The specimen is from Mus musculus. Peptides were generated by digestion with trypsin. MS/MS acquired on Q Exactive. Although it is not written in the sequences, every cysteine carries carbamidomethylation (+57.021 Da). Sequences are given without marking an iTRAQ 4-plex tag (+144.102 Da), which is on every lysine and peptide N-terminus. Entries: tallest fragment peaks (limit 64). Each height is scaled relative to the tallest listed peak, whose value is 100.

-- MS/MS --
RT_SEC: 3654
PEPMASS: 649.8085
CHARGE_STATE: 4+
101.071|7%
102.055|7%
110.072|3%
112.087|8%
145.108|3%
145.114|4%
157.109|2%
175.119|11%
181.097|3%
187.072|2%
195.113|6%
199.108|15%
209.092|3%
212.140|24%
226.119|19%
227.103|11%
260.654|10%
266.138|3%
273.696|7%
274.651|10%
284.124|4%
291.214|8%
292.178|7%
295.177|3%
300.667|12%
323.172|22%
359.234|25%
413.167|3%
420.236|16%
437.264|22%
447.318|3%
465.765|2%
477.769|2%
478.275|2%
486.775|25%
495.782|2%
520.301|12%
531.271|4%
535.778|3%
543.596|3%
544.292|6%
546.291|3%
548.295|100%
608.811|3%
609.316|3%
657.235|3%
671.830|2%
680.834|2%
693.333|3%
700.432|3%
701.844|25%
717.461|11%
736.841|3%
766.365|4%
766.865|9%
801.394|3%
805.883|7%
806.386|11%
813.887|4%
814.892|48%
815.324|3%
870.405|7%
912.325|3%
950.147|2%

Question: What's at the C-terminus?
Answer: Arginine, written R.

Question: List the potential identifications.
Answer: {"FQQPPQPEGEEDAS[Phospho]DGGRKR": 0.99}

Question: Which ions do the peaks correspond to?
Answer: 175.119 y1+, 447.318 y2+, 717.461 y5+, 359.234 y5++, 292.178 b1+, 420.236 b2+, 548.295 b3+, 157.109 y1-H2O+, 700.432 y5-NH3+, 486.775 y8-H3PO4++, 544.292 y9-H3PO4++, 608.811 y10-H3PO4++, 701.844 y12-H3PO4++, 766.365 y13-H3PO4++, 814.892 y14-H3PO4++, 531.271 b3-NH3+, 520.301 a3+, 187.072 int(EG), 195.113 int(PP), 199.108 int(PE-CO), 209.092 int(PE-H2O), 226.119 int(QP), 227.103 int(PE), 284.124 int(PEG), 323.172 int(QPP), 413.167 int(PEGE), 657.235 int(PEGEED), 101.071 Q immonium, 102.055 E immonium, 112.087 R-NH3 immonium, 145.108 tag ion, 609.316 y10-H3PO4++ iso1

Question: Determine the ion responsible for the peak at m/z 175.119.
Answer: m/z 175.119 = y1+; the last residue (R), charge 1+.

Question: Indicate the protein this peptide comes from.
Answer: RNA cytosine C(5)-methyltransferase NSUN2 (Nsun2, Q1HFZ0), residues 10 to 29.

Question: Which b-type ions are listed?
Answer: b1, b2 and b3.

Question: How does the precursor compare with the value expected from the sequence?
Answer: theoretical_mz=649.8062; error=+3.5 ppm.